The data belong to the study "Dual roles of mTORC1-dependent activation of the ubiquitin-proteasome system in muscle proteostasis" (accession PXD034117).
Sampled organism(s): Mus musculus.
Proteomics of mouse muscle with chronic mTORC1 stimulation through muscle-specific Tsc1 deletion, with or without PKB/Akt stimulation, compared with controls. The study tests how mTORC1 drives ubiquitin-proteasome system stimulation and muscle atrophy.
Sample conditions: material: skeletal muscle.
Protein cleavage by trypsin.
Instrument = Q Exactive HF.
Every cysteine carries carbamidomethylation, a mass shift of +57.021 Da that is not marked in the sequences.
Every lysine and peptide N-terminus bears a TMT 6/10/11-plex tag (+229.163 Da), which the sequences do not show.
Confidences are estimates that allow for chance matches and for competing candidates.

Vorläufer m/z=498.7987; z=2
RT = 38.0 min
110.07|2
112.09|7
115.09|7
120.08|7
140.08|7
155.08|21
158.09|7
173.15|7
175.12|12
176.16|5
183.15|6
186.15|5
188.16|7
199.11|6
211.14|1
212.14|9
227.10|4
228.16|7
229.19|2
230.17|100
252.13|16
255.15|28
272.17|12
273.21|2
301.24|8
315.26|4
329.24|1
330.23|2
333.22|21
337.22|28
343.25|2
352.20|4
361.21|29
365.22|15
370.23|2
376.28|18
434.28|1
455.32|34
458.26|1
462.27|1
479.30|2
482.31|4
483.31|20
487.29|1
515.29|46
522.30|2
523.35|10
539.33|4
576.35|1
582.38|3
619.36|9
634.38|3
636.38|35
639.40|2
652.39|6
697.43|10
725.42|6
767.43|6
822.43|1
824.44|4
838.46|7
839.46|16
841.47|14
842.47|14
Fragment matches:
175.12,y1
272.17,y2
482.31,y4
539.33,y5
636.38,y6
361.21,b1
458.26,b2
515.29,b3
725.42,b5
158.09,y1-NH3
255.15,y2-NH3
522.30,y5-NH3
619.36,y6-NH3
333.22,a1
487.29,a3
697.43,a5
252.13,PGP internal
365.22,PGPL internal
462.27,PGPLP internal
112.09,Imm-R-NH3
230.17,whole tag
Top hit: MPGPLPR (0.99)
Calculated monoisotopic mass: 995.5789 Da
Mass error: +3.9 ppm
Share of listed intensity explained: 54%
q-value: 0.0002
Organism: Mus musculus
Precursor neutral mass: 995.583 Da
Order taken from the database: P4-L5